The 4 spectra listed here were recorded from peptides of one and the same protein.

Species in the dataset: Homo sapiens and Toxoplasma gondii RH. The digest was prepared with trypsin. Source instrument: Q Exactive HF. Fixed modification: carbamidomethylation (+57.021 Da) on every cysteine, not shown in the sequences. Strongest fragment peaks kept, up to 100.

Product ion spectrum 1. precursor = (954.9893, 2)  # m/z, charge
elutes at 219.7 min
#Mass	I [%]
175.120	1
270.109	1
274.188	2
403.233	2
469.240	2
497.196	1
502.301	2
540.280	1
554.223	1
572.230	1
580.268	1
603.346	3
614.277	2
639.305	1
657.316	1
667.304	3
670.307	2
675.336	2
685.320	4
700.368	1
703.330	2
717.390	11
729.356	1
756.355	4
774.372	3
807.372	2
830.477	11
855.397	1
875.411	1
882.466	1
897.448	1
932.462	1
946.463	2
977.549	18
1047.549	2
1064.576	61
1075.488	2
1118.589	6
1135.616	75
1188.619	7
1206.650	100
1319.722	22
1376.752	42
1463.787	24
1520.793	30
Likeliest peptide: ASETGSGLAASFLNTVEVR
Confidence: confident, 99%
Interpreted peaks: y1 (175.120); y2 (274.188); y3 (403.233); y4 (502.301); y5 (603.346); y6 (717.390); y7 (830.477); y8 (977.549); y9 (1064.576); y10 (1135.616); y11 (1206.650); y12 (1319.722); y13 (1376.752); y14 (1463.787); y15 (1520.793); b8 (703.330); b9 (774.372); y6-NH3 (700.368); y9-NH3 (1047.549); y10-NH3 (1118.589); b3-H2O (270.109); b7-H2O (572.230); b8-H2O (685.320); b9-H2O (756.355); a8 (675.336); precursor-NH3 2+ (946.463)

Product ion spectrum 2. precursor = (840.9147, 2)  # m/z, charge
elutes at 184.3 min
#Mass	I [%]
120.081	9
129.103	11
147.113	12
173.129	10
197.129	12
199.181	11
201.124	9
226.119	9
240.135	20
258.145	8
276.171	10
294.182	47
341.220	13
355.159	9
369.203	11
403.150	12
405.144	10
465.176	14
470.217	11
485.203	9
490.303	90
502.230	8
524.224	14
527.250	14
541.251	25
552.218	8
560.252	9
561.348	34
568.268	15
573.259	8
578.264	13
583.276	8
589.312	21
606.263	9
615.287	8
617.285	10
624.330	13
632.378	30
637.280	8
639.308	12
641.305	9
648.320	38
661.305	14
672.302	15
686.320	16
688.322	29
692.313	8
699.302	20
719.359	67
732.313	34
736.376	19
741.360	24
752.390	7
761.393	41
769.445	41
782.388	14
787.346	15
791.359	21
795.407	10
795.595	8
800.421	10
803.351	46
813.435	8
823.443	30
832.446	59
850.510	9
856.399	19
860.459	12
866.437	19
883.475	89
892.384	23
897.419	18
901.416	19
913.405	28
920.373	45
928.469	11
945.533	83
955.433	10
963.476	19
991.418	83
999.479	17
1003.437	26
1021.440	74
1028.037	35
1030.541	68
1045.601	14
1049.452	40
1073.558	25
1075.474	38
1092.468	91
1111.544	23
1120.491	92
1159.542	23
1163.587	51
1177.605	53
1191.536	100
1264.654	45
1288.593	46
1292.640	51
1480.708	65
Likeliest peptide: VTGMDFFNHAAPVFK
Confidence: confident, 99%
Interpreted peaks: y1 (147.113); y2 (294.182); y4 (490.303); y5 (561.348); y6 (632.378); y7 (769.445); y8 (883.475); y9 (1030.541); y10 (1177.605); y10 2+ (589.312); y11 (1292.640); y13 (1480.708); b2 (201.124); b3 (258.145); b9 (1049.452); b10 (1120.491); b11 (1191.536); b12 (1288.593); y1-H2O (129.103); y2-H2O (276.171); b3-H2O (240.135); a2 (173.129); internal TGMD (405.144); internal FNHA (470.217); imm(F) (120.081)

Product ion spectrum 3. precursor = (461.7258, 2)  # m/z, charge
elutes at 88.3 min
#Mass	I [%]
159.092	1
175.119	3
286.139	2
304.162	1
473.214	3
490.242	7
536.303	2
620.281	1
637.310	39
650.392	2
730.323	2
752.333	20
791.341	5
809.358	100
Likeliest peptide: IGDFWER
Confidence: confident, 99%
Interpreted peaks: y1 (175.119); y2 (304.162); y3 (490.242); y4 (637.310); y5 (752.333); y6 (809.358); b3 (286.139); y3-NH3 (473.214); y4-NH3 (620.281); y6-H2O (791.341); b6-H2O (730.323); imm(W) (159.092)

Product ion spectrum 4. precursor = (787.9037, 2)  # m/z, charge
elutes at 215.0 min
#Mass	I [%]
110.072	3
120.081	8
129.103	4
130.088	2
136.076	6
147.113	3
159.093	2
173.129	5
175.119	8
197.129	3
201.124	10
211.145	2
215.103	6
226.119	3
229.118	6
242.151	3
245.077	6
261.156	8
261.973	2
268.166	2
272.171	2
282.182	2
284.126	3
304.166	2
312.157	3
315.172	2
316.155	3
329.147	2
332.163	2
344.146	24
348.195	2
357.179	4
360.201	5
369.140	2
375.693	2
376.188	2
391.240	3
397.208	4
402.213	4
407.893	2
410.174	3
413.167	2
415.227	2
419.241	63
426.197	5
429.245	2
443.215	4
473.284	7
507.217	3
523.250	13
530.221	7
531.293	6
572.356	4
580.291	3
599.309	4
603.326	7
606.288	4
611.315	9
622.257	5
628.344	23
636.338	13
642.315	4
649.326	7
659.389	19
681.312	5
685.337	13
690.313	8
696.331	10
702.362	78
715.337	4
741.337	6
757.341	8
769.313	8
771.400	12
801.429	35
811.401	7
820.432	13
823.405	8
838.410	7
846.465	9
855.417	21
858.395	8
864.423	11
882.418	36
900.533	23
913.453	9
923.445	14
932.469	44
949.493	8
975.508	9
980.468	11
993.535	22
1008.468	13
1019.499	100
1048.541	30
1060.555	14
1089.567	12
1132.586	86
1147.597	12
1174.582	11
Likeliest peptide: VDEVLSMVPADPFR
Confidence: confident, 99%
Interpreted peaks: y1 (175.119); y3 (419.241); y6 (702.362); y7 (801.429); y8 (932.469); y9 (1019.499); y10 (1132.586); b2 (215.103); b3 (344.146); b4 (443.215); y3-NH3 (402.213); y6-NH3 (685.337); a3 (316.155); internal LS-CO (173.129); internal VP (197.129); internal LS (201.124); internal EV (229.118); internal DE (245.077); internal VPA (268.166); internal PAD (284.126); internal LSM (332.163); imm(F) (120.081)

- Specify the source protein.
  Dense granule protein GRA12 (BN1205_082410, B9QDT9, Toxoplasma gondii).

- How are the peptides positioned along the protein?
  VDEVLSMVPADPFR (252-265), IGDFWER (279-285), ASETGSGLAASFLNTVEVR (314-332), VTGMDFFNHAAPVFK (333-347).

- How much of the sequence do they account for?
  55 out of 436 residues (13%).